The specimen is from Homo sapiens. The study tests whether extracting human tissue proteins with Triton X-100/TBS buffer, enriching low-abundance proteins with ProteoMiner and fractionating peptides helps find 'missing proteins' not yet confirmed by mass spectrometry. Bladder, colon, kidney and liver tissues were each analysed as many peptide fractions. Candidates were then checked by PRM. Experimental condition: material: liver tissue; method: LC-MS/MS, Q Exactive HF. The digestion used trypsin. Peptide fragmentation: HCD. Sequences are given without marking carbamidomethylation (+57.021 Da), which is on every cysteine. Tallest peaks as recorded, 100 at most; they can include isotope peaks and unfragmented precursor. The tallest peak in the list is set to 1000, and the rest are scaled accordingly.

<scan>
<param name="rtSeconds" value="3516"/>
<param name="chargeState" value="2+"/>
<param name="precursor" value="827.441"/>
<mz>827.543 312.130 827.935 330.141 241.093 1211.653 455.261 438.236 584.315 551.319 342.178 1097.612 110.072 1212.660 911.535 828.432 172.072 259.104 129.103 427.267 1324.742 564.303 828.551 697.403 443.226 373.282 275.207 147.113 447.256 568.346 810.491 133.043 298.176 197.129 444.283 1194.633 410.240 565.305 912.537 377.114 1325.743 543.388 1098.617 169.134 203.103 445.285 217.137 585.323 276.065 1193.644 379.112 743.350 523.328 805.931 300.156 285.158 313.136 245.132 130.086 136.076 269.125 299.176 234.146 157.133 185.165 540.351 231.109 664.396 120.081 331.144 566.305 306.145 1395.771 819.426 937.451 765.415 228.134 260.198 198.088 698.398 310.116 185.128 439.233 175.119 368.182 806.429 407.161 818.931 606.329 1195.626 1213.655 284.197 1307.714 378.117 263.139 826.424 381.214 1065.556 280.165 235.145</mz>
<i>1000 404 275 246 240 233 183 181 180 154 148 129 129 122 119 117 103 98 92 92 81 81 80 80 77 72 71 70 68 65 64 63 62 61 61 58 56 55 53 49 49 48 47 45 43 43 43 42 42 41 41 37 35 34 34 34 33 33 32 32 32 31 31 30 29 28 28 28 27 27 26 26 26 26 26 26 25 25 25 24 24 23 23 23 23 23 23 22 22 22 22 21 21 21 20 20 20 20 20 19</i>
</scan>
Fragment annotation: 147.113 -> y1 +K; 275.207 -> y2 +K; 447.256 -> y4 +GD; 584.315 -> y5 +H; 697.403 -> y6 +I; 810.491 -> y7 +L; 911.535 -> y8 +T; 1097.612 -> y9 +W; 1211.653 -> y10 +N; 606.329 -> y10^2+; 1324.742 -> y11 +I; 1395.771 -> y12 +A; 172.072 -> b2 +(carb)-GA; 259.104 -> b3 +S; 330.141 -> b4 +A; 443.226 -> b5 +I; 743.350 -> b7 +NW; 129.103 -> y1-18; 130.086 -> y1-17; 1193.644 -> y10-18; 1194.633 -> y10-17; 1307.714 -> y11-17; 241.093 -> b3-18; 312.130 -> b4-18; 231.109 -> a3; 818.931 -> precursor-17^2+; 157.133 -> internal AI-28; 185.128 -> internal AI; 228.134 -> internal IN; 310.116 -> internal HGD; 110.072 -> imm(H); 313.136 -> b4-18 M+1; 331.144 -> b4 M+1; 585.323 -> y5 M+1; 819.426 -> precursor-17^2+ M+1; 912.537 -> y8 M+1; 1098.617 -> y9 M+1; 1212.660 -> y10 M+1; 1213.655 -> y10 M+2; 1325.743 -> y11 M+1
Rank 1: (carb)-GASAINWTLIHGDKK
Probability correct: 99%
Mods: carbamylation on the N-terminus
Calculated mass: 1652.8635 Da
From protein: Cytosolic 10-formyltetrahydrofolate dehydrogenase (ALDH1L1, O75891)
Position in protein: 115-129
Neutral mass: 1652.867 Da